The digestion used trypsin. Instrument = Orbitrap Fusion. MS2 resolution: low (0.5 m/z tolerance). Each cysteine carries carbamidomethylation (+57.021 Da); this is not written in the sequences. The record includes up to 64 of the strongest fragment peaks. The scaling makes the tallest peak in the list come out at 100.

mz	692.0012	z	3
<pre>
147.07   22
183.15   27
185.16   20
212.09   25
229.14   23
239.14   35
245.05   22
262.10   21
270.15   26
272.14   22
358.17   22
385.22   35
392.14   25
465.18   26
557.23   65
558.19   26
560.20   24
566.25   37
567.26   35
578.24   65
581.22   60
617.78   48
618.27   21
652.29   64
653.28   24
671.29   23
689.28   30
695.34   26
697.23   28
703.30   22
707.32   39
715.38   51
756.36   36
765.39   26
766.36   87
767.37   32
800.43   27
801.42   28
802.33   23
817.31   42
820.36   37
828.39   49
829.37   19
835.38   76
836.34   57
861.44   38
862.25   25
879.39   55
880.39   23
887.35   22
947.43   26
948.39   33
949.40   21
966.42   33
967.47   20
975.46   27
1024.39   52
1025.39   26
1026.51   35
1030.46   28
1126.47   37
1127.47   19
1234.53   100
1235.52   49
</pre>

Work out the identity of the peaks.
y1 (147.07); y5 (581.22); y6 (652.29); y7 (765.39); y8 (879.39); y9 (966.42); y10 (1126.47); b2 (239.14); b4 (465.18); b5 (578.24); b6 (707.32); b7 (835.38); b8 (948.39); y2-NH3 (229.14); b5-H2O (560.20); b6-H2O (689.28); b7-H2O (817.31); b12-NH3++ or b12-H2O++ (703.30); y6 M+1 (653.28); y8 M+1 (880.39); b8 M+1 (949.40); y9 M+1 (967.47); y10 M+1 (1127.47)

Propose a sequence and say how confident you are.
HTPEIEQICSNLAGYDVK, 99%

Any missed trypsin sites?
No site was missed.

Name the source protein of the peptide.
N-acetyl-gamma-glutamyl-phosphate reductase (argC, Q110V5), residues 216 to 233.